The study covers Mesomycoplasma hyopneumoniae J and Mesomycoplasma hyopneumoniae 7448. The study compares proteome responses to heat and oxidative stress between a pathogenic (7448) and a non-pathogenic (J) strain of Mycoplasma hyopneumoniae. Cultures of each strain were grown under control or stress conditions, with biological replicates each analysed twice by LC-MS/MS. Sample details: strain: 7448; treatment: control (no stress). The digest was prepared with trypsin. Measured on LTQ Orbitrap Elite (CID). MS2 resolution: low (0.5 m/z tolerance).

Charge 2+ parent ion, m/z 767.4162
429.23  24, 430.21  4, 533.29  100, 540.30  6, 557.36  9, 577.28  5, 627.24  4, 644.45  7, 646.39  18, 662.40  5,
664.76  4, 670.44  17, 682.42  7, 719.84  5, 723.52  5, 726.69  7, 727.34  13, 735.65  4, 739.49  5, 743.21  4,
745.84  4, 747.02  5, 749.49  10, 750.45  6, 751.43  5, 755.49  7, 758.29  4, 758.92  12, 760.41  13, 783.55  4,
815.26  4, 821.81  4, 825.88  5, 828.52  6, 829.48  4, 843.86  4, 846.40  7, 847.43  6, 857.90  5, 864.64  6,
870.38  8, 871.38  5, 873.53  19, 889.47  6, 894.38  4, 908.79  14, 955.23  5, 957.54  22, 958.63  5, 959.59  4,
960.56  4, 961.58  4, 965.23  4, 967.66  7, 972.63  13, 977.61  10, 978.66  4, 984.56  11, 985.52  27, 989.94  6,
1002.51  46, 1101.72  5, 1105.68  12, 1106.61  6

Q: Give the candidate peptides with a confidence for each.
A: SYNLVSSLIQPGQK [0.99]

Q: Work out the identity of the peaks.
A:
ion	m/z
y4	429.23
y5	557.36
y6	670.44
y7	783.55
y9	957.54
b5	577.28
b7	751.43
b8	864.64
b9	977.61
b10	1105.68
y5-NH3	540.30
b6-H2O	646.39
b8-H2O	846.40
y4 13C	430.21
y9 13C	958.63
b9 13C	978.66
b10 13C	1106.61

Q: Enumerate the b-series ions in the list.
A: b5, b7, b8, b9 and b10.

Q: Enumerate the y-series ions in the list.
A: y4, y5, y6, y7 and y9.